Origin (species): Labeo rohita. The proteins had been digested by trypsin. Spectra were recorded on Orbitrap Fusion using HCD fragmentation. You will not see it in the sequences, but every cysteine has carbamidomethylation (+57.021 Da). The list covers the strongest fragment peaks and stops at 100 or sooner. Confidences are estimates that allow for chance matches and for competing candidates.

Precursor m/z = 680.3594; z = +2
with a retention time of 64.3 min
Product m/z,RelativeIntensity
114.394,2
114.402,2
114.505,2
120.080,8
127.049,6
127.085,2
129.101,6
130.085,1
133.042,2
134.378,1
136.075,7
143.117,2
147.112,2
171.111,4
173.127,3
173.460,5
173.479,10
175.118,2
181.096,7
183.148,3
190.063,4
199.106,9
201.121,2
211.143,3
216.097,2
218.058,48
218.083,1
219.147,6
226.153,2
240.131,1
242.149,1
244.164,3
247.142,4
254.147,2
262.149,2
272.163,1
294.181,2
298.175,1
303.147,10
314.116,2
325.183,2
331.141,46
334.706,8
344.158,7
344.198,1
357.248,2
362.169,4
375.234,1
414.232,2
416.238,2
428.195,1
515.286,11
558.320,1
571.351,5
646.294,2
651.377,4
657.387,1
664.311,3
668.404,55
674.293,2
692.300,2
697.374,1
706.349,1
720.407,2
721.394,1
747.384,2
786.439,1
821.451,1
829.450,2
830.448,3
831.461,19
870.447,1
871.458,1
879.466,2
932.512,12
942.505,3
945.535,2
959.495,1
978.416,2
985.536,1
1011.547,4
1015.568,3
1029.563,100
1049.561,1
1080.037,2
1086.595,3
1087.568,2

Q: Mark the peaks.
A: y(1) +R 175.118, y(2) +S 262.149, y(3) +I 375.234, y(5) +PV 571.351, y(6) +P 668.404, y(6)²⁺ 334.706, y(7) +Y 831.461, y(7)²⁺ 416.238, y(8) +T 932.512, y(9) +P 1029.563, y(9)²⁺ 515.286, b(2) +CG 218.058, b(3) +L 331.141, b(4) +P 428.195, b(6) +TY 692.300, y(6)-NH3 651.377, y(9)-H2O 1011.547, b(6)-H2O 674.293, a(1) 133.042, a(2) 190.063, a(3) 303.147, a(6) 664.311, internal GL-CO 143.117, internal GL 171.111, internal IS-CO 173.127, internal PT-H2O 181.096, internal LP-CO 183.148, internal PT 199.106, internal IS 201.121, internal LP 211.143, internal PPV 294.181, internal PTY-H2O 344.158, internal PTY 362.169, Y immonium 136.075

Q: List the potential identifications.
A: CGLPTYPPVISR
Confidence in the match: 99%
Other possibilities: none

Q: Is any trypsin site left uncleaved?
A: Missed cleavages: none.

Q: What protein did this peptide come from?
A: pancreatic elastase II (ROHU_014835, A0A498NRA9), residues 17 to 28.

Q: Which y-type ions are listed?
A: y1, y2, y3, y5, y6, y7, y8 and y9.